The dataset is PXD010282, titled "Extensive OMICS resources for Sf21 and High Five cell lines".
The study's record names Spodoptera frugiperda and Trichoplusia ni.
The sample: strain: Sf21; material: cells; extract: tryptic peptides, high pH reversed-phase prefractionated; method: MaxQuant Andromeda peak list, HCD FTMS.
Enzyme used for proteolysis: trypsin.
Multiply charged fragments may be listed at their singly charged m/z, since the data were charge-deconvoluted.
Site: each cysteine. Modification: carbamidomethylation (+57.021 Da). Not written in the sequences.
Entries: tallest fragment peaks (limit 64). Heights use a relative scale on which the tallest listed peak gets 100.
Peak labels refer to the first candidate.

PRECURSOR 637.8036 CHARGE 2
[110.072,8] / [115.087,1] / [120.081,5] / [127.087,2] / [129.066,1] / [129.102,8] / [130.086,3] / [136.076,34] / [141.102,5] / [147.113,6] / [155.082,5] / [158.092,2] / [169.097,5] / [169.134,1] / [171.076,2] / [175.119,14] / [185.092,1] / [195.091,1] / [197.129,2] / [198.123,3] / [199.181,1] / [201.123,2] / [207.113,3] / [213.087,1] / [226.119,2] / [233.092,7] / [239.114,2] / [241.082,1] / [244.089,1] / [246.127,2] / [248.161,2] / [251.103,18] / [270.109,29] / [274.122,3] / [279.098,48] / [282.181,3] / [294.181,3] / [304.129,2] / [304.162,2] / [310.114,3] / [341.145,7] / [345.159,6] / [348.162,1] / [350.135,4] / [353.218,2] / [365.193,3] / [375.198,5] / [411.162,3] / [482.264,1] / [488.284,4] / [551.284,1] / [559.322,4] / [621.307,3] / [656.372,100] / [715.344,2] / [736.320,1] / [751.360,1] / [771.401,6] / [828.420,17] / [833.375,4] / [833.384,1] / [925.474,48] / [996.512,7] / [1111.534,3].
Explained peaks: [(175.119, "y_1+"), (304.162, "y_2+"), (375.198, "y_3+"), (488.284, "y_4+"), (559.322, "y_5+"), (656.372, "y_6+"), (771.401, "y_7+"), (828.420, "y_8+"), (925.474, "y_9+"), (996.512, "y_10+"), (1111.534, "y_11+"), (279.098, "b_2+"), (350.135, "b_3+"), (158.092, "y_1-NH3+"), (251.103, "a_2+"), (127.087, "int PG-CO"), (141.102, "int AP-CO"), (155.082, "int PG"), (169.097, "int AP"), (185.092, "int DP-CO"), (213.087, "int DP"), (226.119, "int APG"), (270.109, "int PGD"), (282.181, "int PAL"), (341.145, "int DAPG"), (353.218, "int PALA"), (482.264, "int PALAE"), (551.284, "int PGDPAL"), (136.076, "imm(Y)")]
Suggested sequence: YDAPGDPALAER
Probability correct: 99%
Modifications: none
Precursor error: -1.0 ppm
Intensity explained: 79%
Bond coverage: 11 of 11
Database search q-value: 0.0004
Protein: Uncharacterized protein LOC118278497 (LOC118278497, A0A9R0DI24)
Protein's organism: Spodoptera frugiperda
Neutral mass: 1273.593 Da
Stretches of unproven order: none